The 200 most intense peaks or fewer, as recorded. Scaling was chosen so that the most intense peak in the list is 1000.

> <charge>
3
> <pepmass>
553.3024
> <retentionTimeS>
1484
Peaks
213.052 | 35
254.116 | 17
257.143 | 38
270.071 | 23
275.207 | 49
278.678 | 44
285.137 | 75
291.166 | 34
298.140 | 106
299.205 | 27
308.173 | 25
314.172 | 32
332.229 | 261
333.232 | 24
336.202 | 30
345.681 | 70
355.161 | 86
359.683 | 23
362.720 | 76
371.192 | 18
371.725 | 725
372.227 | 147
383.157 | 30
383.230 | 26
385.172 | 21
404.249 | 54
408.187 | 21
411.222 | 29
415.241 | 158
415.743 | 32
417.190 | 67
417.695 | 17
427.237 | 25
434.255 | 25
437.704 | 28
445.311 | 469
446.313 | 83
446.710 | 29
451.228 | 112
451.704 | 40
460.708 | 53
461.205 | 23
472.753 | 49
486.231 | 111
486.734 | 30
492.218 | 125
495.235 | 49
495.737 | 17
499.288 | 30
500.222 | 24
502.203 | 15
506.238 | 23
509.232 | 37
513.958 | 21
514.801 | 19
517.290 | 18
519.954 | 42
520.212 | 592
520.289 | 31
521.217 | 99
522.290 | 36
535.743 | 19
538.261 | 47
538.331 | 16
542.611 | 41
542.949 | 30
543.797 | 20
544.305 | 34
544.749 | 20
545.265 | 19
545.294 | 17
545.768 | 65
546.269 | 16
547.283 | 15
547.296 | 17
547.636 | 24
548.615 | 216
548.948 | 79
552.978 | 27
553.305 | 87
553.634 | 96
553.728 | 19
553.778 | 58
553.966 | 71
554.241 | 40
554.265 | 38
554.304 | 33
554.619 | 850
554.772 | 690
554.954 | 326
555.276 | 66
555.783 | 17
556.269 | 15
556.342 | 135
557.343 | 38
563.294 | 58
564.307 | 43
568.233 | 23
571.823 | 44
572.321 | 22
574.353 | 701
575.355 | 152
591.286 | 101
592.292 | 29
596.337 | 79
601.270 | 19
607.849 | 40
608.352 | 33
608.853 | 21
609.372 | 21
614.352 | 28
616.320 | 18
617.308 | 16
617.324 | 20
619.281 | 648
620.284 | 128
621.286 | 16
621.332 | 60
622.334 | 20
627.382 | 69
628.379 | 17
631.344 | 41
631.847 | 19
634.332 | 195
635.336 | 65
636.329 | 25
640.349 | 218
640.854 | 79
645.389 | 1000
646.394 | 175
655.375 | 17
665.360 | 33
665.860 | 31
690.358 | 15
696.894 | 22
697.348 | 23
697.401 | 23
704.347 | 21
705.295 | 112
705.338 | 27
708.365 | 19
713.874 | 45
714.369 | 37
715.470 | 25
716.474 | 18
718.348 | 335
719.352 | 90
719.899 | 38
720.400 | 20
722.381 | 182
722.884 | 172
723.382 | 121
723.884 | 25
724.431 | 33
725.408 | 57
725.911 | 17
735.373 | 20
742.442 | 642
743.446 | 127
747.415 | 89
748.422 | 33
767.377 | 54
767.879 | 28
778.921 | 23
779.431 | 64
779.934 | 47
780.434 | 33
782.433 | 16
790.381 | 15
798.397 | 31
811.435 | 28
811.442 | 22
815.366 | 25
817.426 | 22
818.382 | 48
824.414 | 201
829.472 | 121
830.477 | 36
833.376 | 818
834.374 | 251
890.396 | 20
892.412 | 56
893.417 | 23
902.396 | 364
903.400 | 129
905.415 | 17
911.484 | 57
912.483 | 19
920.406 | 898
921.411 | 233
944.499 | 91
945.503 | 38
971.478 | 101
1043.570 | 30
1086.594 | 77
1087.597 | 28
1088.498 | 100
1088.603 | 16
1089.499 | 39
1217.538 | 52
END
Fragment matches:
434.255	y3
543.797	y9²⁺
547.296	prec-H2O³⁺
553.305	prec³⁺
553.634	prec³⁺ iso1
553.966	prec³⁺ iso2
554.304	prec³⁺ iso3
563.294	y4
607.849	y10²⁺
608.352	y10²⁺ iso1
608.853	y10²⁺ iso2
616.320	y5-H2O
617.308	y5-NH3
634.332	y5
635.336	y5 iso1
665.360	y11²⁺
665.860	y11²⁺ iso1
713.874	y12-NH3²⁺
722.381	y12²⁺
722.884	y12²⁺ iso1
723.382	y12²⁺ iso2
723.884	y12²⁺ iso3
747.415	y6
748.422	y6 iso1
778.921	y13²⁺
798.397	b7
911.484	b8
912.483	b8 iso1
1086.594	y9
1087.597	y9 iso1
1088.603	y9 iso2
Best hit: TLNDKPELLAEMRK
Reliability: 90%
Modifications: none
Monoisotopic mass: 1656.8869 Da
Intensity explained: 9%
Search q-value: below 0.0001
Stretches of unproven order: P6-E7, M12-K14

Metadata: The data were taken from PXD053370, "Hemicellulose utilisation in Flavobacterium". The specimen is from Flavobacterium sp. F52. Recorded for this sample: strain: DSM2064 (UW101); material: whole cells; medium: minimal A medium with glucose. For digestion, trypsin was used. Spectra were acquired on Orbitrap Fusion.